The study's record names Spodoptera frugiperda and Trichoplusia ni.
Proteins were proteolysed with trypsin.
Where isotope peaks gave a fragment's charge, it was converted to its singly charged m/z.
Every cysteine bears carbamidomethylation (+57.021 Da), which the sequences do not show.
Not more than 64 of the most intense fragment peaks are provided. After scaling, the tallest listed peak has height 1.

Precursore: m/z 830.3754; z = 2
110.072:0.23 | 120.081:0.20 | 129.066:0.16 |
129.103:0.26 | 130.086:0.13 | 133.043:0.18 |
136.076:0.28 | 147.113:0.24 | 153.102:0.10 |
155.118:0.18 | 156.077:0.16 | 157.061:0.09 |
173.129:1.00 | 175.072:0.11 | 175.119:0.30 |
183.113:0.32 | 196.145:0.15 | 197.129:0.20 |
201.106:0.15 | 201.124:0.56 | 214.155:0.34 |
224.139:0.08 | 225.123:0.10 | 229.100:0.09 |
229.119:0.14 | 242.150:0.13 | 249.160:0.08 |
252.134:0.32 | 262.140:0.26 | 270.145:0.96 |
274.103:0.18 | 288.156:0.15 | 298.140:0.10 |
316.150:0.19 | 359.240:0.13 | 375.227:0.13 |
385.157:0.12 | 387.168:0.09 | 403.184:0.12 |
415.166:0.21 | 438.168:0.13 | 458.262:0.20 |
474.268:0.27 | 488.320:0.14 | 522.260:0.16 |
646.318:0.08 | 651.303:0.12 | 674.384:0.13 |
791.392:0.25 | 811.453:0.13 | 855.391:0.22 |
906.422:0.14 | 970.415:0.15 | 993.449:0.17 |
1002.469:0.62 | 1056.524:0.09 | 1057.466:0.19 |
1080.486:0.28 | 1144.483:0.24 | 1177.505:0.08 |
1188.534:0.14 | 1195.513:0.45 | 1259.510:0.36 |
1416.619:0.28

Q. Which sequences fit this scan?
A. LSSIDSSDGFEM[Oxidation]IDK
Probability correct: 0.99
Other contenders: none close

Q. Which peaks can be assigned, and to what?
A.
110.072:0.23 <?> | 120.081:0.20 <imm. F> | 129.066:0.16 <?> |
129.103:0.26 <y1-H2O> | 130.086:0.13 <y1-NH3> | 133.043:0.18 <?> |
136.076:0.28 <?> | 147.113:0.24 <y1> | 153.102:0.10 <?> |
155.118:0.18 <?> | 156.077:0.16 <?> | 157.061:0.09 <?> |
173.129:1.00 <a2> | 175.072:0.11 <?> | 175.119:0.30 <?> |
183.113:0.32 <b2-H2O> | 196.145:0.15 <?> | 197.129:0.20 <?> |
201.106:0.15 <?> | 201.124:0.56 <b2> | 214.155:0.34 <?> |
224.139:0.08 <?> | 225.123:0.10 <?> | 229.100:0.09 <?> |
229.119:0.14 <?> | 242.150:0.13 <?> | 249.160:0.08 <?> |
252.134:0.32 <?> | 262.140:0.26 <y2> | 270.145:0.96 <b3-H2O> |
274.103:0.18 <?> | 288.156:0.15 <b3> | 298.140:0.10 <int. SID-H2O> |
316.150:0.19 <int. SID> | 359.240:0.13 <?> | 375.227:0.13 <y3> |
385.157:0.12 <?> | 387.168:0.09 <?> | 403.184:0.12 <int. SSID> |
415.166:0.21 <?> | 438.168:0.13 <?> | 458.262:0.20 <y4-CH4SO> |
474.268:0.27 <?> | 488.320:0.14 <?> | 522.260:0.16 <y4> |
646.318:0.08 <?> | 651.303:0.12 <y5> | 674.384:0.13 <?> |
791.392:0.25 <y7-CH4SO> | 811.453:0.13 <?> | 855.391:0.22 <y7> |
906.422:0.14 <y8-CH4SO> | 970.415:0.15 <y8> | 993.449:0.17 <y9-CH4SO> |
1002.469:0.62 <?> | 1056.524:0.09 <?> | 1057.466:0.19 <?> |
1080.486:0.28 <y10-CH4SO> | 1144.483:0.24 <y10> | 1177.505:0.08 <?> |
1188.534:0.14 <?> | 1195.513:0.45 <y11-CH4SO> | 1259.510:0.36 <y11> |
1416.619:0.28 <?>

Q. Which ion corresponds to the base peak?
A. Assignment for m/z 173.129: a2, i.e. the first 2 residues (LS), charge 1+, minus CO.

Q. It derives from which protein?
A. SFRICE_001030 (SFRICE_001030, A0A2H1W9M8, Spodoptera frugiperda), residues 331 to 345; number of other genes with the same peptide: 1.

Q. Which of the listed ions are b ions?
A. b2 and b3.

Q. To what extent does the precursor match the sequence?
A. Theoretical m/z 830.3745; mass error +1.0 ppm.